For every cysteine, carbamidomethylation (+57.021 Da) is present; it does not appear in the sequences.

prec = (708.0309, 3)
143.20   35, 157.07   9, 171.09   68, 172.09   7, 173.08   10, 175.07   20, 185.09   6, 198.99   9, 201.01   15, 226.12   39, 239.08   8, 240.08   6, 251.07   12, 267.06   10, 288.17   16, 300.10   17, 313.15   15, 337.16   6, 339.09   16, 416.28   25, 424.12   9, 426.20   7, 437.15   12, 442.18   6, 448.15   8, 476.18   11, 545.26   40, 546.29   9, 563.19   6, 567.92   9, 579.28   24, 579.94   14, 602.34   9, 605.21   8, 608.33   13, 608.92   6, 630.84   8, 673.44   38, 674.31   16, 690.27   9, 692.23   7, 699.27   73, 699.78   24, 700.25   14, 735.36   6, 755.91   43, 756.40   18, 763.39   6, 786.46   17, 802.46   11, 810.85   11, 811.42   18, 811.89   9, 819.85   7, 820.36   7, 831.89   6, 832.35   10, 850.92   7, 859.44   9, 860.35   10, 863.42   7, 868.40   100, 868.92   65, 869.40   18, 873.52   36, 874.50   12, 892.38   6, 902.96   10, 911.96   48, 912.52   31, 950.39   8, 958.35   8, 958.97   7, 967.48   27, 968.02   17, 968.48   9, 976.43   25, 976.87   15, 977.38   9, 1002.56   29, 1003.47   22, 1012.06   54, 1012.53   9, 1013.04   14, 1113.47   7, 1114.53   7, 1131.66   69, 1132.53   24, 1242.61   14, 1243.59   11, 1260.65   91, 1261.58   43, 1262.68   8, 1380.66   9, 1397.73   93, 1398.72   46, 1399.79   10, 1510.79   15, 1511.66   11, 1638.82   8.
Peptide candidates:
#1 VAESPQLHEEESLKEQLR: high
Modified residues: none
Formula: C90H148N26O33
Calculated monoisotopic mass: 2121.0702 Da
Precursor error: +0.3 ppm
Share of listed intensity explained: 64%
Bond coverage: 17 of 17
Neutral mass: 2121.071 Da
Peptide ends: one end was not made by the enzyme
Peak identities: {"a2": 143.20, "y1-H2O": 157.07, "b2": 171.09, "y1": 175.07, "y2": 288.17, "b3": 300.10, "y5^2": 337.16, "y3": 416.28, "y4": 545.26, "y4+i": 546.29, "y15^3": 608.33, "y10^2": 630.84, "y5": 673.44, "y5+i": 674.31, "y11^2": 699.27, "y12^2": 755.91, "y6": 786.46, "y13^2": 819.85, "y14-H2O^2": 859.44, "y14^2": 868.40, "y7": 873.52, "y7+i": 874.50, "y15-H2O^2": 902.96, "y15^2": 911.96, "y16-H2O^2": 967.48, "y16^2": 976.43, "y8": 1002.56, "y8+i": 1003.47, "y17^2": 1012.06, "y9": 1131.66, "y9+i": 1132.53, "y10-H2O": 1242.61, "y10-H2O+i": 1243.59, "y10": 1260.65, "y10+i": 1261.58, "y11-NH3": 1380.66, "y11": 1397.73, "y11+i": 1398.72, "y12": 1510.79, "y12+i": 1511.66, "y13": 1638.82}

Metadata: The digestion used trypsin. Fragmentation was carried out by HCD. MS2 resolution: low (0.5 m/z tolerance).